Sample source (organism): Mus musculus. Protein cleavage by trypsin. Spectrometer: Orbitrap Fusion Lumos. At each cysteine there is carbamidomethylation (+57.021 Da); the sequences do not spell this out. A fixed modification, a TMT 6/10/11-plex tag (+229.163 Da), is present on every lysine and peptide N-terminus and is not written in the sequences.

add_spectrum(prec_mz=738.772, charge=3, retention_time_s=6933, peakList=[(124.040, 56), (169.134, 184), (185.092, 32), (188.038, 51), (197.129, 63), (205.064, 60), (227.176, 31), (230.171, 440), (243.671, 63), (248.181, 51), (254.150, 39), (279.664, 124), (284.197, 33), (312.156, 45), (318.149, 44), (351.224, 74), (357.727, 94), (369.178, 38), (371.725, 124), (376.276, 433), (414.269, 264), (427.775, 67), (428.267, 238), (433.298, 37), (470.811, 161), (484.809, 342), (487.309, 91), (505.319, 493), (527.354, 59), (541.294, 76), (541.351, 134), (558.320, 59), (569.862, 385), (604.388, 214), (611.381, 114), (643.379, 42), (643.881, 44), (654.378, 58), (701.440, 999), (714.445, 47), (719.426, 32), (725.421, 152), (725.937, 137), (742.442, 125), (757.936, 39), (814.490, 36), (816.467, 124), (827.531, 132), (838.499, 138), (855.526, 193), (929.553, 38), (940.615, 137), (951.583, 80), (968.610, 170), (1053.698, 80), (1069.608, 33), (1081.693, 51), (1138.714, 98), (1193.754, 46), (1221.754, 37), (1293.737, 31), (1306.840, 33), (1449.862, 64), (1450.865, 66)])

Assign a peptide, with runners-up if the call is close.
GRDLAILLGM(+15.99)LDPVEK
Chance of being right: 99%
Could also be: -

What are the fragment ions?
y1 = 376.276, y2 = 505.319, y3 = 604.388, y4 = 701.440, y4++ = 351.224, y5 = 816.467, y6 = 929.553, b3 = 558.320, b3++ = 279.664, b5 = 742.442, b5++ = 371.725, b6 = 855.526, b6++ = 428.267, b7 = 968.610, b7++ = 484.809, b8 = 1081.693, b8++ = 541.351, b9 = 1138.714, b9++ = 569.862, b10++ = 643.379, y2-H2O = 487.309, y8-CH4SO = 1069.608, b3-NH3 = 541.294, b4-NH3 = 654.378, b5-NH3 = 725.421, b6-NH3 = 838.499, b7-NH3 = 951.583, b10-CH4SO = 1221.754, b12-CH4SO = 1449.862, a5 = 714.445, a6 = 827.531, a7 = 940.615, a8 = 1053.698, PV-CO internal = 169.134, PV internal = 197.129, GM(+15.99) internal = 205.064, IL internal = 227.176, LLG internal = 284.197, DPV internal = 312.156, LGM(+15.99) internal = 318.149, intact tag = 230.171, b10++ M+1 = 643.881, b12-CH4SO M+1 = 1450.865

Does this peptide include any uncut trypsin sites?
n = 1; after R2.

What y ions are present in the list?
y1, y2, y3, y4, y5 and y6.